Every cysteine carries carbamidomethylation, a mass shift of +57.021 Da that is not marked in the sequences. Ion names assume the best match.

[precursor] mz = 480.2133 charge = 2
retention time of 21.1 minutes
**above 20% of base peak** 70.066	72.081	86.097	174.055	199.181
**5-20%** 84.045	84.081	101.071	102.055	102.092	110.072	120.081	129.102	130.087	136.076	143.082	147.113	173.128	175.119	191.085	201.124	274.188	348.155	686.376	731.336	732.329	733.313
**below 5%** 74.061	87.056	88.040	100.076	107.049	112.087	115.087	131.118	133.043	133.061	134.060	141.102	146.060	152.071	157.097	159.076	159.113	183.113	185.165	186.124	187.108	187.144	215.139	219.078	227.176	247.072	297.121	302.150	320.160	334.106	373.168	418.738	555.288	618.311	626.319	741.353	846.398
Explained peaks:
70.066 P immonium
84.045 E-H2O immonium
88.040 D immonium
102.055 E immonium
112.087 R-NH3 immonium
175.119 y1
191.085 a2
219.078 b2
334.106 b3
555.288 y5
626.319 y6
741.353 y7
Possible sequences:
- SMDAPEGPR (high)
Modified residues: none
Elemental formula: C38H62N12O15S
Calculated mass: 958.4178 Da
Matched intensity: 16%
Backbone bonds with an ion: 4 of 8
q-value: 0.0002
From protein: Brevican core protein (Bcan, Q61361)
Location: 858-866
Organism: Mus musculus
Measured neutral mass: 958.412 Da
Order not shown by the fragments: S1-M2, P5-P8

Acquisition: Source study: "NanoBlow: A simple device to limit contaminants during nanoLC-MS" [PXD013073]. The sample material stems from Mus musculus. Conditions of this sample: material: brain tryptic digest; dose: 100 ng peptide injected. Protein cleavage by trypsin. MS2 spectra: HCD, acquired on Q Exactive.